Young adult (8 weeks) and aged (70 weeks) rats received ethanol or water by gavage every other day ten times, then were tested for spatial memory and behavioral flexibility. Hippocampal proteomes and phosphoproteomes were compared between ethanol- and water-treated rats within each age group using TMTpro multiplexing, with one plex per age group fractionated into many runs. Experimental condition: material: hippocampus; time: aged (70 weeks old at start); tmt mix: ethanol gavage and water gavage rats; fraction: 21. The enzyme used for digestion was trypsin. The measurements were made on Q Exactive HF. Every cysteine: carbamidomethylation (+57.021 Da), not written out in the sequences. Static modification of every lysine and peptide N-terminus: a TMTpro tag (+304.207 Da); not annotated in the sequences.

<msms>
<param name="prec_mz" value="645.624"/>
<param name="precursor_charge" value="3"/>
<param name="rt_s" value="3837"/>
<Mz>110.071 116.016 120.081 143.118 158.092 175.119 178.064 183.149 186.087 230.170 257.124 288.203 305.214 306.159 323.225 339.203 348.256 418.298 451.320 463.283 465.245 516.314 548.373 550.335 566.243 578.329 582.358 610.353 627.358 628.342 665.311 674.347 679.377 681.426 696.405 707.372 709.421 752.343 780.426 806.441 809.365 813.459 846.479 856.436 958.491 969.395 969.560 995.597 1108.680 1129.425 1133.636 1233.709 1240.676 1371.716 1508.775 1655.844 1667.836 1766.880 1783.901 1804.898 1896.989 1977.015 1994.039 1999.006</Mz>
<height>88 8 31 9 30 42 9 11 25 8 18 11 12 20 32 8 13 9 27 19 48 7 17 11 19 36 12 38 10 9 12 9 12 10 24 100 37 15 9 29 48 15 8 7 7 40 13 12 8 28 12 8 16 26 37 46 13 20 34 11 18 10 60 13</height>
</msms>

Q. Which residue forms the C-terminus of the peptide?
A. The residue is arginine (R).

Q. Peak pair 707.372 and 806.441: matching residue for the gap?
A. Subtraction gives 99.069, which matches the residue mass of valine (V) (99.068).

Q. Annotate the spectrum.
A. 707.372 = b3, 465.245 = b1, 809.365 = y7, 175.119 = y1, 969.395 = y8, 578.329 = b2, 158.092 = y1-NH3, 806.441 = b4, 1129.425 = y9, 306.159 = y2, 566.243 = y4, 752.343 = y6, 305.214 = whole tag, 679.377 = a3, 665.311 = y5, 550.335 = a2

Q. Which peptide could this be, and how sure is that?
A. CIEVCCGSVMEMR (almost certain, 99%)

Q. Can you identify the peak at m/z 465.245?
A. The signal at m/z 465.245 corresponds to b1, namely the first residue (C), charge 1+.